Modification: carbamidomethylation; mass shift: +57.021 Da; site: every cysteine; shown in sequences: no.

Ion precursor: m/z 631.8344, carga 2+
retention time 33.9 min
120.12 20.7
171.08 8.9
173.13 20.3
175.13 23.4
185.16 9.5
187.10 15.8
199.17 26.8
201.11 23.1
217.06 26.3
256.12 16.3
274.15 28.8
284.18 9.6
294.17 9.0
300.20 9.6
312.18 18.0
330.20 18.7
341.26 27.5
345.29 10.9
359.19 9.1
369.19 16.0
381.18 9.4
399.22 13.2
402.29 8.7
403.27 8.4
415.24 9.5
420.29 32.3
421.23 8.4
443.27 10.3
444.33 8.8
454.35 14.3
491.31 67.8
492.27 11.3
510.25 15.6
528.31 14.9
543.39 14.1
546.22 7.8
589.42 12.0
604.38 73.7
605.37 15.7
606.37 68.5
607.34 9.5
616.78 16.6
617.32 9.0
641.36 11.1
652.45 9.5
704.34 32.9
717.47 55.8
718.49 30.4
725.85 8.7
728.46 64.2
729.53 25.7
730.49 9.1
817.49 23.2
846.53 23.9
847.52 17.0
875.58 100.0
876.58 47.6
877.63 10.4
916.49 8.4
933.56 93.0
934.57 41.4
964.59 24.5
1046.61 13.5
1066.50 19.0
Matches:
1. ESISELLASSAR (99%)
PTMs: none; Calculated monoisotopic mass: 1261.6514 Da; Precursor mass error: +2.3 ppm; Explained intensity: 44%; Bonds covered: 8 of 11; Protein: Uncharacterized protein (Nmar_0630, A9A397); Location: 334-345; Taxon: Nitrosopumilus maritimus; Observed mass: 1261.654 Da; Order not shown by the fragments: E1-S2, S9-A11
Marked peaks:
y1: 175.13
y4: 420.29
y5: 491.31
y6: 604.38
y7: 717.47
y8: 846.53
y9: 933.56
y10: 1046.61
b2: 217.06
b3: 330.20
b5: 546.22
y4-H2O: 402.29
y9-NH3: 916.49
b2-H2O: 199.17
b3-H2O: 312.18
b4-H2O: 399.22
b5-H2O: 528.31
b6-H2O: 641.36
y4 M+1: 421.23
y5 M+1: 492.27
y6 M+1: 605.37
y7 M+1: 718.49
y9 M+1: 934.57

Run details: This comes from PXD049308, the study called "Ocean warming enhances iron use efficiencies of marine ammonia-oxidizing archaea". The analysed material came from Nitrosopumilus maritimus SCM1. Sample details: strain: SCM1; material: whole cells; medium: trace metal clean medium with 1 mM ammonia. Digested with trypsin. These spectra were measured on Orbitrap Fusion. Fragment m/z values are accurate only to about 0.5.